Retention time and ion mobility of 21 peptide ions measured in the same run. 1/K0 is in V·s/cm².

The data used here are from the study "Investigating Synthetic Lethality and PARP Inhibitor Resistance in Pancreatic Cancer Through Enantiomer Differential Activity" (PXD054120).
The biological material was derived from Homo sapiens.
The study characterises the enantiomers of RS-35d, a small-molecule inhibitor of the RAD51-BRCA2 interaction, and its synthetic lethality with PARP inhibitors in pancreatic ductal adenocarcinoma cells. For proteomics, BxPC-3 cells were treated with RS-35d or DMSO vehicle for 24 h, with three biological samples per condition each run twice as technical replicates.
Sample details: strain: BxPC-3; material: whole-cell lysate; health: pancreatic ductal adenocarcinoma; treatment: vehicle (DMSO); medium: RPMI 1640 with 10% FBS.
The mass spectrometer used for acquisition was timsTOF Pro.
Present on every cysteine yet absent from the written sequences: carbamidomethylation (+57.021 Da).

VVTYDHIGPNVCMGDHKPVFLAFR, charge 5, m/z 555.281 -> 1/K0 0.843, RT 36.9 min
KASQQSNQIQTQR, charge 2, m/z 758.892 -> 1/K0 0.959, RT 10.4 min
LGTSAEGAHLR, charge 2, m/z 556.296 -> 1/K0 0.897, RT 14.3 min
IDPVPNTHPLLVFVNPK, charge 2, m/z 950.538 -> 1/K0 1.142, RT 40.8 min
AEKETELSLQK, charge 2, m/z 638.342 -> 1/K0 0.916, RT 16.0 min
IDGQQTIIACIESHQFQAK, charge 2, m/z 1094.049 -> 1/K0 1.325, RT 38.0 min
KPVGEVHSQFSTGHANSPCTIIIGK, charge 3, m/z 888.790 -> 1/K0 0.947, RT 24.1 min
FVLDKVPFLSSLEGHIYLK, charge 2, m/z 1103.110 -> 1/K0 1.221, RT 51.2 min
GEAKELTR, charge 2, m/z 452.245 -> 1/K0 0.781, RT 8.9 min
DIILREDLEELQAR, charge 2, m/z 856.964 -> 1/K0 1.068, RT 39.8 min
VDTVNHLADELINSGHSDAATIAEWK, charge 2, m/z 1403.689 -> 1/K0 1.330, RT 44.4 min
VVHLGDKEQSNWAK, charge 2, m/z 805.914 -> 1/K0 1.073, RT 17.2 min
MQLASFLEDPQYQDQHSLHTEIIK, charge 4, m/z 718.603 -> 1/K0 0.939, RT 39.6 min
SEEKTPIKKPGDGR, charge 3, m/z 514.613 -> 1/K0 0.817, RT 8.9 min
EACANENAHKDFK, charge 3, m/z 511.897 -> 1/K0 0.753, RT 9.0 min
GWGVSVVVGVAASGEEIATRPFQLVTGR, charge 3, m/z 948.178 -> 1/K0 1.176, RT 57.5 min
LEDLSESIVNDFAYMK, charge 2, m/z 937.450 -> 1/K0 1.134, RT 50.0 min
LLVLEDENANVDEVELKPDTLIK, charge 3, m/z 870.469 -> 1/K0 1.020, RT 43.9 min
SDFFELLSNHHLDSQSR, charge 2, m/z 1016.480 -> 1/K0 1.148, RT 38.1 min
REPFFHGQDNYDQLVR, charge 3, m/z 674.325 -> 1/K0 0.866, RT 28.1 min
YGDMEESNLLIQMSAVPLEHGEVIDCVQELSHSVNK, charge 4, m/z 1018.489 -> 1/K0 1.150, RT 52.2 min